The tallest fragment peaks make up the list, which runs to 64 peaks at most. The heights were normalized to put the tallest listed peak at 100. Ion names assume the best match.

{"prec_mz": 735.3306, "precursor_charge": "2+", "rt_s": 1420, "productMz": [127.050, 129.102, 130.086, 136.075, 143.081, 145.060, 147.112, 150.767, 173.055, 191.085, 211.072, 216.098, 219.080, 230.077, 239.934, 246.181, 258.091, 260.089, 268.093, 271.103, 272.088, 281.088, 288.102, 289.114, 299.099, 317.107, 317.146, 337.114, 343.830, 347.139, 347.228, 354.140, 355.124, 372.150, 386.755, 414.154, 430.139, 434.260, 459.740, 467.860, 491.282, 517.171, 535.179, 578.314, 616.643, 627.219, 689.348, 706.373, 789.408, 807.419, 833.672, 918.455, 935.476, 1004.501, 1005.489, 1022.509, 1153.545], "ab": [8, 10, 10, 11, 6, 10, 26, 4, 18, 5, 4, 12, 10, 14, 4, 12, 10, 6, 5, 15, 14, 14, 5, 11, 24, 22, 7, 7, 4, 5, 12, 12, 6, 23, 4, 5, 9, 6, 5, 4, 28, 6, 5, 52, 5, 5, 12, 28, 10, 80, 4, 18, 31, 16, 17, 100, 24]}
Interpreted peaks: 1022.509 = y10; 807.419 = y8; 578.314 = y6; 935.476 = y9; 706.373 = y7; 491.282 = y5; 147.112 = y1; 299.099 = b4-H2O; 1153.545 = y11; 317.107 = b4; 173.055 = b2; 918.455 = y9-NH3; 1005.489 = y10-NH3; 1004.501 = y10-H2O; 230.077 = b3; 689.348 = y7-NH3; 216.098 = internal SQ; 347.228 = y3; 246.181 = y2; 289.114 = a4; 129.102 = y1-H2O; 219.080 = internal SM; 145.060 = a2; 130.086 = y1-NH3; 789.408 = y8-H2O; 430.139 = b5-H2O; 317.146 = internal SQT; 260.089 = internal DGS; 517.171 = b6-H2O; 434.260 = y4; 191.085 = internal SM-CO; 347.139 = internal MSQ; 535.179 = b6
Best candidate: GDGSMSQTQSGSTVK
Chance of being right: 0.99
Lower-ranked matches: none close
Formula: C56H96N18O26S
Error: +0.2 ppm
Share of listed intensity explained: 78%
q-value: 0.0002
Protein match: Protease 1 (P15636)
Position in protein: 297-311
Cleavage: one end was not made by the enzyme
Order taken from the database: G1-D2

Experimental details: Source organism: Marchantia polymorpha. Digestion enzyme: trypsin. Fragment spectra were generated by HCD and measured on Orbitrap Exploris 480.